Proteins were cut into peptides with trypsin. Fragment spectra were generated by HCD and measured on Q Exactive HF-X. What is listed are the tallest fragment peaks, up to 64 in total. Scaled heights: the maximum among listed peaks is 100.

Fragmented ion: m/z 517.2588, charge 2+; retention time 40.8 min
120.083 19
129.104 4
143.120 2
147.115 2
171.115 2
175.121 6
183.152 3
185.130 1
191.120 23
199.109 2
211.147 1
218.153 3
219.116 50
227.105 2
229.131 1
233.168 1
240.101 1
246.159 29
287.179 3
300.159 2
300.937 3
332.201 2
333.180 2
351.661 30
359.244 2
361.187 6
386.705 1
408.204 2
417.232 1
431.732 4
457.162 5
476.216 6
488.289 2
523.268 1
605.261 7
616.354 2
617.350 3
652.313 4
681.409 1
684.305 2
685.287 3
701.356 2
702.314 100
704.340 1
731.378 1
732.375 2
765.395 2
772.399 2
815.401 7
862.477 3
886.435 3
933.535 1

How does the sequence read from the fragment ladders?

The precursor's neutral mass is 1032.503 Da, given m/z 517.2588 and charge 2+.

From a start of water plus a proton (19.018), the y ions read from the C-terminal end:
y1 175.121: +156.103 = R
y2 246.159: +71.038 = A
y3 361.187: +115.028 = D
y4 476.216: +115.029 = D
y5 605.261: +129.045 = E
y6 702.314: +97.053 = P
y7 815.401: +113.087 = L/I
y8 886.435: +71.034 = A
What remains between the final y ion and the whole peptide (MH+)? 147.08 = F

Series: b; read from: N-terminus; start: a proton (1.007):
b2 219.116: +218.109 = a gap (could be A + F, in either order)
b3 332.201: +113.085 = L/I

Match = FAIPEDDAR, mass (calc.) = 1032.488 Da. These steps cannot tell L from I.

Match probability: 99%
Ion assignments:
120.083,Imm-F
175.121,y1
183.152,int. IP-CO
185.130,int. AI
191.120,a2
199.109,int. PE-CO
211.147,int. IP
219.116,b2
227.105,int. PE
229.131,y2-NH3
246.159,y2
332.201,b3
351.661,y6²⁺
361.187,y3
408.204,y7²⁺
457.162,int. PEDD
476.216,y4
605.261,y5
684.305,y6-H2O
685.287,y6-NH3
702.314,y6
815.401,y7
886.435,y8